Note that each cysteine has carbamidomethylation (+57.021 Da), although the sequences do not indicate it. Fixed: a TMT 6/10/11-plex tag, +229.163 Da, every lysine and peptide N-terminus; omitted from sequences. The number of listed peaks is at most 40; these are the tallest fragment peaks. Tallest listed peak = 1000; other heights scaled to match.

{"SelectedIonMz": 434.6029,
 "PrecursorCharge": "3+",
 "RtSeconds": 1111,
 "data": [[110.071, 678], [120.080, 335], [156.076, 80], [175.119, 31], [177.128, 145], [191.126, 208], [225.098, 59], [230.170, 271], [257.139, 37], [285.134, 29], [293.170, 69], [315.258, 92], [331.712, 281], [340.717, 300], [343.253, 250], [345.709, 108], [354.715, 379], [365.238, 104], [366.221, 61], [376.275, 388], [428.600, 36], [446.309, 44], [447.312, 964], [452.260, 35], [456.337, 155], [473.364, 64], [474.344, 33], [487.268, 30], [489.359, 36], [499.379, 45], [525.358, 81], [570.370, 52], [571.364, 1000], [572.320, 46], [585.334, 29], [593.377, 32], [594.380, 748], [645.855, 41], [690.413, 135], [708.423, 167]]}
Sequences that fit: {"IIN[Deamidated]HFAK": "secure, 99%"}
Mass error: -3.1 ppm | Bonds covered: 6 of 6 | From protein: Endoplasmic reticulum chaperone BiP (CTHT_0044200, G0S916)
Assignments:
ion	m/z
y1 +K	376.275
y2 +A	447.312
y3 +F	594.380
y4^2+ +H	366.221
b1 +I	343.253
b2 +I	456.337
b3 +N[Deamidated]	571.364
b4 +H	708.423
b4^2+	354.715
b4-H2O	690.413
b4-H2O^2+	345.709
a1	315.258
precursor-H2O^3+	428.600
int. HF-CO	257.139
int. HF	285.134
imm. H	110.071
imm. F	120.080
intact tag	230.170

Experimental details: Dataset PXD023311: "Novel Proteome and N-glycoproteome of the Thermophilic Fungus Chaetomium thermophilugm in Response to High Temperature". Source organism: Thermochaetoides thermophila. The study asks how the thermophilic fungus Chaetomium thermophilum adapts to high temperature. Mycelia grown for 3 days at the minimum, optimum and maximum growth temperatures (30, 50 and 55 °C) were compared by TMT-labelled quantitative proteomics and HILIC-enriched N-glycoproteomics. The sample: strain: CGMCC 3.17990; material: mycelium; medium: CCM medium; time: 3 days growth; temperature: 30, 50 and 55 °C mixed in one TMT set; fraction: 11. The peptides come from proteins digested with trypsin. Spectra from Q Exactive Plus, fragmentation method HCD.